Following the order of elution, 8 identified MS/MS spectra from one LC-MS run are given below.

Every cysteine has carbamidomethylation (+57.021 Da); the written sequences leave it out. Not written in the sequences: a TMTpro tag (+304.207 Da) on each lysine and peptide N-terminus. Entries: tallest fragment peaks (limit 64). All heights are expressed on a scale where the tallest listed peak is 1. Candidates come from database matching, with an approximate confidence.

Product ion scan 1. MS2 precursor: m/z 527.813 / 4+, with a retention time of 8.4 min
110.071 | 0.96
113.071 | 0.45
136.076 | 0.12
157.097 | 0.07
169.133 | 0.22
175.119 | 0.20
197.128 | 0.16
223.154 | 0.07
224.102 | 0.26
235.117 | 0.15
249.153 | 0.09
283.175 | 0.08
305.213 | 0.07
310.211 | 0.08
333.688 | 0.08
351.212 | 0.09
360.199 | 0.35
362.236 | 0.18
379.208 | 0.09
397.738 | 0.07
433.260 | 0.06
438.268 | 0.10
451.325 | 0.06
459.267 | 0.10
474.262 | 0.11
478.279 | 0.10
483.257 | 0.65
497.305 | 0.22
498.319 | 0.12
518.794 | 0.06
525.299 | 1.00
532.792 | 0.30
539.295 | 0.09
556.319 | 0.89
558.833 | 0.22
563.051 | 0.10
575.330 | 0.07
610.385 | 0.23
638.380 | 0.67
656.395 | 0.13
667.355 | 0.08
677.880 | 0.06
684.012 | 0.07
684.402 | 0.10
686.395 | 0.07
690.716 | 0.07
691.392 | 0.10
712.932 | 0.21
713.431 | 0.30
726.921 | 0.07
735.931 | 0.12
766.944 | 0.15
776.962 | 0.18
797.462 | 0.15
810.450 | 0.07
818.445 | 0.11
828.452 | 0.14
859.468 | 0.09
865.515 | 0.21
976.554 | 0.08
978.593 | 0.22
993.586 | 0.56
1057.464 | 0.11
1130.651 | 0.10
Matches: {"GYIVGAIHPVIQPVGQR": "99%"}
Calculated mass: 2107.2227 Da; Bond coverage: 13 of 16; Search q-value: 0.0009; Species: Homo sapiens
Fragment annotation: 175.119 y1; 360.199 y3; 459.267 y4; 556.319 y5; 797.462 y7; 993.586 y9; 1130.651 y10; 686.395 y13^2+; 735.931 y14^2+; 362.236 b1; 525.299 b2; 638.380 b3; 865.515 b6; 978.593 b7; 656.395 b10^2+; 712.932 b11^2+; 776.962 b12^2+; 539.295 y5-NH3; 667.355 y6-NH3; 976.554 y9-NH3; 677.880 y13-NH3^2+; 610.385 a3; 157.097 internal-VG; 169.133 internal-PV-CO; 197.128 internal-PV; 235.117 internal-HP; 310.211 internal-PVI; 379.208 internal-GAIH; 438.268 internal-PVIQ; 110.071 immonium H; 136.076 immonium Y; 305.213 intact tag; 713.431 b11^2+ isotope

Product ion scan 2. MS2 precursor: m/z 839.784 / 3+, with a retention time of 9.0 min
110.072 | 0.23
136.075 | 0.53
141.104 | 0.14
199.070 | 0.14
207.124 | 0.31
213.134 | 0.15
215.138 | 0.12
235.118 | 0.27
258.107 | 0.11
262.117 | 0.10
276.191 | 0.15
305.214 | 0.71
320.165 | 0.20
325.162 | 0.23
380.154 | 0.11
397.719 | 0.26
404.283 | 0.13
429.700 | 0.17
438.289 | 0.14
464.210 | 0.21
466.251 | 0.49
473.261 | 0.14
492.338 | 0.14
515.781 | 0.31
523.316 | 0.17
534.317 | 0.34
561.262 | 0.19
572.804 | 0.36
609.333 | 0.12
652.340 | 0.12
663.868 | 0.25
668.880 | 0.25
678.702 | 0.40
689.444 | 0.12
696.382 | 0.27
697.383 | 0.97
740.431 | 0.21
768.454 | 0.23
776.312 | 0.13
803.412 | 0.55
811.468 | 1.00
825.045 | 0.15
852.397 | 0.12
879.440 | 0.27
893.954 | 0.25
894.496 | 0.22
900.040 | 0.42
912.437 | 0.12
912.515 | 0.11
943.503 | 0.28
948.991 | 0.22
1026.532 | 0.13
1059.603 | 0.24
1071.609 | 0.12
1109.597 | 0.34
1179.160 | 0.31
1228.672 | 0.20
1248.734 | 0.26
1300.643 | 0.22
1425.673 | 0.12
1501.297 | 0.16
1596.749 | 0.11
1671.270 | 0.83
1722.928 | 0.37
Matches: {"TAGYPHVNVTNFTSSWK": "90%"}
Calculated mass: 2516.3309 Da; Bond coverage: 7 of 16; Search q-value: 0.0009; Species: Homo sapiens
Fragment annotation: 811.468 y4; 912.515 y5; 534.317 b3; 697.383 b4; 466.251 b6^2+; 515.781 b7^2+; 572.804 b8^2+; 803.412 b12^2+; 397.719 y4-NH3^2+; 894.496 y5-H2O; 663.868 b10-H2O^2+; 464.210 internal-TNFT; 110.072 immonium H; 136.075 immonium Y; 305.214 intact tag

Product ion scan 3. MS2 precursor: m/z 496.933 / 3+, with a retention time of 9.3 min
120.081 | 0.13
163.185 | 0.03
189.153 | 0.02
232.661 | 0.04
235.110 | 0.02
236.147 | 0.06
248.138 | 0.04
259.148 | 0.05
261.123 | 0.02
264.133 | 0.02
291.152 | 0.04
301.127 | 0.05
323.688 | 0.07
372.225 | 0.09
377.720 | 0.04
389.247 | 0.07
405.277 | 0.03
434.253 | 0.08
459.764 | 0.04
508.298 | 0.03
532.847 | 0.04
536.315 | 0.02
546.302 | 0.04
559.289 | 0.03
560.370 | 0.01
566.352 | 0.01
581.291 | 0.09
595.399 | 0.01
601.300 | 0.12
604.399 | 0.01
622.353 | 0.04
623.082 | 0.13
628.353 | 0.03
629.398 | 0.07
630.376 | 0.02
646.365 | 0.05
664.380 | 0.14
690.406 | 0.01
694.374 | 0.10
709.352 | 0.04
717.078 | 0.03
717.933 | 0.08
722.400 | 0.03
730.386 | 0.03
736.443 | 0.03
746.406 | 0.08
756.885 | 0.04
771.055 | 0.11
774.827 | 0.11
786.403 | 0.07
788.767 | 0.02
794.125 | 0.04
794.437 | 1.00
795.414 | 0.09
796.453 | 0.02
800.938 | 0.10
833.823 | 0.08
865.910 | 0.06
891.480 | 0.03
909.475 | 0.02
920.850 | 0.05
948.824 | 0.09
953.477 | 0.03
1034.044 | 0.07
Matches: {"EM(ox)IMQFITR": "99%"}
Calculated mass: 1487.7801 Da; Bond coverage: 6 of 8; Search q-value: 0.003; Species: Homo sapiens
Fragment annotation: 389.247 y3; 536.315 y4; 664.380 y5; 795.414 y6; 434.253 b1; 581.291 b2; 694.374 b3; 953.477 b5; 372.225 y3-NH3; 646.365 y5-H2O; 323.688 y5-H2O^2+; 891.480 y7-NH3; 630.376 b3-CH4SO; 120.081 immonium F

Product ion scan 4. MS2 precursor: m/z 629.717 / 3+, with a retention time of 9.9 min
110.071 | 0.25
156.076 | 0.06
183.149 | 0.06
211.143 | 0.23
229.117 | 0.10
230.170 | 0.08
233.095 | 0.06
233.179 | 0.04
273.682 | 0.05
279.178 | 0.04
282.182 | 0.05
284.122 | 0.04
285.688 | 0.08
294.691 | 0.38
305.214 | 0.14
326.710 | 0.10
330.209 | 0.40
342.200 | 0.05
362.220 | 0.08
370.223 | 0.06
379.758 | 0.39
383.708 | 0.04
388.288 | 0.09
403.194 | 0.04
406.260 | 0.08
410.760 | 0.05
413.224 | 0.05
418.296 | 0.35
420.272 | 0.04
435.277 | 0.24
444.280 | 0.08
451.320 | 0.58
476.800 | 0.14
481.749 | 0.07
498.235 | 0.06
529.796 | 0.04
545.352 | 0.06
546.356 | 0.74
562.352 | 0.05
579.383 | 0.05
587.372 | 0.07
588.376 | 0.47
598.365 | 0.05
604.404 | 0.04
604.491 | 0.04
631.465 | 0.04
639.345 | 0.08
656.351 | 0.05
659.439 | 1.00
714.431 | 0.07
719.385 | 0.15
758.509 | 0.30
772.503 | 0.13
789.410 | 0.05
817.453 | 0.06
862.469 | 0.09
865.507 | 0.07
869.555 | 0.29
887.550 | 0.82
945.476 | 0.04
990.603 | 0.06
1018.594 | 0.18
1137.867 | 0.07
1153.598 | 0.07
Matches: {"LQIVEMPLAHK": "99%"}
Calculated mass: 1886.1309 Da; Bond coverage: 10 of 10; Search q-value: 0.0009; Species: Homo sapiens
Fragment annotation: 451.320 y1; 588.376 y2; 294.691 y2^2+; 330.209 y3^2+; 772.503 y4; 869.555 y5; 435.277 y5^2+; 418.296 b1; 546.356 b2; 659.439 b3; 758.509 b4; 887.550 b5; 1018.594 b6; 183.149 internal-PL-CO; 211.143 internal-PL; 229.117 internal-VE; 282.182 internal-PLA; 342.200 internal-IVE; 413.224 internal-MPLA; 110.071 immonium H; 305.214 intact tag

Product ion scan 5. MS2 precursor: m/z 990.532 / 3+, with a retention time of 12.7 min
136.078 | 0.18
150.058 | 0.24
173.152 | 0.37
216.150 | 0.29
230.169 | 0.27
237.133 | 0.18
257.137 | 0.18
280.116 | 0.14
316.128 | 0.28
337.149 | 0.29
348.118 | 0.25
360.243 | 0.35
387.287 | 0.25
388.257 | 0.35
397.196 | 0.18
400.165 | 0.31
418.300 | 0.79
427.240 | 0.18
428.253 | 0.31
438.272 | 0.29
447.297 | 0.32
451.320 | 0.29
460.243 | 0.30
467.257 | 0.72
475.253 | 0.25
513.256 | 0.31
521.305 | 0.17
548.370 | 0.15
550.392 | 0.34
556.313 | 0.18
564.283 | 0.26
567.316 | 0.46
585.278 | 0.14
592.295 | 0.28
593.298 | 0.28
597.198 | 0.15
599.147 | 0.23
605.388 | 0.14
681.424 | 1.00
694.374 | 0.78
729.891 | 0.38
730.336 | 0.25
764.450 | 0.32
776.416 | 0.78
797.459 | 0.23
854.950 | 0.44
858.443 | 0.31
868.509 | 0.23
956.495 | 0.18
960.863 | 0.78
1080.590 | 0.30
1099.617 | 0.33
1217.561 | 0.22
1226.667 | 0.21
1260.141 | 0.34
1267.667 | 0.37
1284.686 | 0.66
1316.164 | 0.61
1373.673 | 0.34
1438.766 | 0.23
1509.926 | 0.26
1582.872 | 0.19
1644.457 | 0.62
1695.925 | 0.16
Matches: {"TNYSSVLTNVGAALHGFHDVMK": "90%"}
Calculated mass: 2968.5726 Da; Bond coverage: 9 of 21; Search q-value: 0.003; Species: Homo sapiens
Fragment annotation: 451.320 y1; 681.424 y3; 467.257 y5^2+; 1080.590 y6; 694.374 y9^2+; 729.891 y10^2+; 956.495 b6; 1284.686 b9; 1695.925 b14; 1260.141 b21^2+; 1267.667 b9-NH3; 428.253 internal-VLTN; 136.078 immonium Y

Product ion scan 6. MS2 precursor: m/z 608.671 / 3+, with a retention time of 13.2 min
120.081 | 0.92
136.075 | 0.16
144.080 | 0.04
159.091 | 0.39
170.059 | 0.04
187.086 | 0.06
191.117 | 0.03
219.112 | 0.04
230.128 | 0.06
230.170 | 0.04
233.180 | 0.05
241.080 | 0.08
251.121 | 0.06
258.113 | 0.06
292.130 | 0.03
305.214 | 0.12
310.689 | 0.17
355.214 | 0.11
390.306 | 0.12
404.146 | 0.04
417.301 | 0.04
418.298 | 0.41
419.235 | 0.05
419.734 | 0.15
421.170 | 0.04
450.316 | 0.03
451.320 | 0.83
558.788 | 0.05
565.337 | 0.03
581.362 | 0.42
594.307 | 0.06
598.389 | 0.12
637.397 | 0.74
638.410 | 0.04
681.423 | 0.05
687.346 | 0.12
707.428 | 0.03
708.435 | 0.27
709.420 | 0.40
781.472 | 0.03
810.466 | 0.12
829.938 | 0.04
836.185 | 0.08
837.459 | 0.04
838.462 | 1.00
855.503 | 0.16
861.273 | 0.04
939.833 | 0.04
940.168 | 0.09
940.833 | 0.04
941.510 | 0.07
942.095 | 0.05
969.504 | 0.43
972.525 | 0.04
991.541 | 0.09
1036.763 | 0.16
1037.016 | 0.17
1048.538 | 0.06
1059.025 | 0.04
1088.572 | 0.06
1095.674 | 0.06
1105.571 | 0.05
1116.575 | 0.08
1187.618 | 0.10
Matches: {"LYQEMFAWK": "99%"}
Calculated mass: 1822.9937 Da; Bond coverage: 8 of 8; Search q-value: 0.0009; Species: Homo sapiens
Fragment annotation: 451.320 y1; 637.397 y2; 708.435 y3; 855.503 y4; 418.298 b1; 581.362 b2; 709.420 b3; 838.462 b4; 969.504 b5; 1116.575 b6; 1187.618 b7; 310.689 y2-NH3^2+; 390.306 a1; 681.423 a3; 810.466 a4; 941.510 a5; 1088.572 a6; 191.117 internal-FA-CO; 219.112 internal-FA; 292.130 internal-YQ; 421.170 internal-YQE; 120.081 immonium F; 136.075 immonium Y; 159.091 immonium W; 305.214 intact tag

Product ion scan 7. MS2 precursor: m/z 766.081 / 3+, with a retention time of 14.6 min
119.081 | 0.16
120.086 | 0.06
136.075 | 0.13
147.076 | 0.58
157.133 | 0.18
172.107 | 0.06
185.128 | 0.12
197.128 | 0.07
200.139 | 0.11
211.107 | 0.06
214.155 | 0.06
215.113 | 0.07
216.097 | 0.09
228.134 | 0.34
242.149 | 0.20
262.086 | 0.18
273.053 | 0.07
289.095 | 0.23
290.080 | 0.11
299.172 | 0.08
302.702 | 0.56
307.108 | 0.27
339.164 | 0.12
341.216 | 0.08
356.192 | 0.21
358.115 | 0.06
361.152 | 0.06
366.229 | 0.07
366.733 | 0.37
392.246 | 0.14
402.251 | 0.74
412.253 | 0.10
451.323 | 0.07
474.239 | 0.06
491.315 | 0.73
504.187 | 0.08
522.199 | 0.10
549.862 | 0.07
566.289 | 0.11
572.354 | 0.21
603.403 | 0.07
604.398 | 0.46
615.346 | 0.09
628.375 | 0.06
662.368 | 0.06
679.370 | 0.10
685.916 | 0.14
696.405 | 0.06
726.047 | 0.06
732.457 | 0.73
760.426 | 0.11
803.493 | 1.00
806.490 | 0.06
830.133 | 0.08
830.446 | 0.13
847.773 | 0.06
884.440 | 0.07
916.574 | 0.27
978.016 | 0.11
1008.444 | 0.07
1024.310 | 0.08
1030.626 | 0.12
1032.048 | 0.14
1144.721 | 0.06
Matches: {"SVLQAINLQVQIYNTCQ": "99%"}
Calculated mass: 2295.2218 Da; Bond coverage: 10 of 16; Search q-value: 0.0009; Species: Homo sapiens
Fragment annotation: 147.076 y1; 307.108 y2; 522.199 y4; 392.246 b1; 491.315 b2; 604.398 b3; 732.457 b4; 803.493 b5; 916.574 b6; 1030.626 b7; 289.095 y2-H2O; 290.080 y2-NH3; 504.187 y4-H2O; 1008.444 y8-NH3; 157.133 internal-AI-CO; 185.128 internal-AI; 200.139 internal-IN-CO; 214.155 internal-LQ-CO; 216.097 internal-NT; 228.134 internal-IN; 242.149 internal-LQ; 262.086 internal-TC; 299.172 internal-AIN; 341.216 internal-VLQ; 356.192 internal-NLQ; 412.253 internal-VLQA; 136.075 immonium Y

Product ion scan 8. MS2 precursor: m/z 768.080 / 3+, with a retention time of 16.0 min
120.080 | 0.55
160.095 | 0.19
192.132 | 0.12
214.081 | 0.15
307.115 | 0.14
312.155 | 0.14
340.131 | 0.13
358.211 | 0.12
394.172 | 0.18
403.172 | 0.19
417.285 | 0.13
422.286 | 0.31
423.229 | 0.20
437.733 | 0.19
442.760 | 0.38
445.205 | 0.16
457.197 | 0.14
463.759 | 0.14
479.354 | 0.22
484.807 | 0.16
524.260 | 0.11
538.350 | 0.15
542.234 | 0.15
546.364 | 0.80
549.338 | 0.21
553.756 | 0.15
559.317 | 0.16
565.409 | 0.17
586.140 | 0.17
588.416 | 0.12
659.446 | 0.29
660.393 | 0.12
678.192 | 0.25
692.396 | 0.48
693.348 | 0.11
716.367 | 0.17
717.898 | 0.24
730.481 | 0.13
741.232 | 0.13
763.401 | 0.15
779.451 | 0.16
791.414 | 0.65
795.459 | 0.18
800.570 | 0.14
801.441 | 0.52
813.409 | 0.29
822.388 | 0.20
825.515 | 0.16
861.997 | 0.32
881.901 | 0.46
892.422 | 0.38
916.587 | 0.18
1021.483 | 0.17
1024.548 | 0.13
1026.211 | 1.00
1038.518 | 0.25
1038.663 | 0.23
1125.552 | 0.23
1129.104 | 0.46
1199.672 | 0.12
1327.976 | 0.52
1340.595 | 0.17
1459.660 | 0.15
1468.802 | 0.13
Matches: {"AGLLALEFYTPEAFNWR": "90%"}
Calculated mass: 2301.2118 Da; Bond coverage: 6 of 16; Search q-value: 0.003; Species: Homo sapiens
Fragment annotation: 693.348 y5; 822.388 y6; 1459.660 y11; 546.364 b3; 659.446 b4; 730.481 b5; 120.080 immonium F

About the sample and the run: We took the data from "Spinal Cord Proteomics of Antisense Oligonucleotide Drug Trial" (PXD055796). The sample derives from Homo sapiens. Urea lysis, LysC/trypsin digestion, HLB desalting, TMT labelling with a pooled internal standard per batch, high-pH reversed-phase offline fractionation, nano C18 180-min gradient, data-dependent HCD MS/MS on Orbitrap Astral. Protease: trypsin. The mass spectrometer used was Orbitrap Astral, with HCD as the fragmentation method.